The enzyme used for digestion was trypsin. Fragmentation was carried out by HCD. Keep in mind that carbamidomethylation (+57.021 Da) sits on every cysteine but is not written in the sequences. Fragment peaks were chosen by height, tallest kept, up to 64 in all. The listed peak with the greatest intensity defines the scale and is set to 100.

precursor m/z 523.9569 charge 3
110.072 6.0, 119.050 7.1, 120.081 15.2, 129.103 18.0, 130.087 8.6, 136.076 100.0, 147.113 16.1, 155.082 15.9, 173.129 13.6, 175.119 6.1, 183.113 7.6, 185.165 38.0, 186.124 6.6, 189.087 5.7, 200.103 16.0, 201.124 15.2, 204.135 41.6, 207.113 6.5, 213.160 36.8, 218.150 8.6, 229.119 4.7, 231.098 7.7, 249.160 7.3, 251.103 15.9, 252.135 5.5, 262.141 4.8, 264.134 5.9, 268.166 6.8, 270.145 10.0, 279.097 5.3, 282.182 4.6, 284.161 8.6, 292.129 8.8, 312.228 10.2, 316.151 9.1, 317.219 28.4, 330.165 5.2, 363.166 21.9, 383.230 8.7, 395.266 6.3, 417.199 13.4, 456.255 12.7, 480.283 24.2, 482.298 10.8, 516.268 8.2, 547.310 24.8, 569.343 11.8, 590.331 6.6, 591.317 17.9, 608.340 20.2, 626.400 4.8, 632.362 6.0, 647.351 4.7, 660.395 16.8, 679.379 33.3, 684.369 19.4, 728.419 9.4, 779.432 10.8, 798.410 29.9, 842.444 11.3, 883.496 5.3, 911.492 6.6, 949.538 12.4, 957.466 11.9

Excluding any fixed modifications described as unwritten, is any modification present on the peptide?
No modification to report.

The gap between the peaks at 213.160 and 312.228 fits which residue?
The gap is 99.068, which matches valine (V), residue mass 99.068.

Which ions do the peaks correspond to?
- y_1, 147.113
- y_2, 204.135
- y_3, 317.219
- y_4, 480.283
- y_5, 608.340
- y_6, 679.379
- y_7, 842.444
- y_8, 957.466
- b_2, 213.160
- b_3, 312.228
- b_7, 728.419
- y_1-H2O, 129.103
- y_1-NH3, 130.087
- y_2-H2O, 186.124
- y_5-NH3, 591.317
- b_4-H2O, 395.266
- b_5-H2O, 482.298
- a_2, 185.165
- int. VT-CO, 173.129
- int. VT-H2O, 183.113
- int. TS, 189.087
- int. AQ, 200.103
- int. VT, 201.124
- int. LD, 229.119
- int. DY-CO, 251.103
- int. QY-CO, 264.134
- int. DY, 279.097
- int. QY, 292.129
- int. SLD, 316.151
- int. YAQ, 363.166
- int. TSLD, 417.199
- imm(Y), 136.076

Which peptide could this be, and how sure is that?
IVVTSLDYAQYIGK
ID confidence: 99%
Other candidates: nothing close
Another precursor seems to contribute: RIEGLDNLITEVAK (3+), giving y_2 218.150, b_4 456.255, y_5 547.310, b_5 569.343, y_6 660.395, b_6 684.369, b_7 798.410, b_8 911.492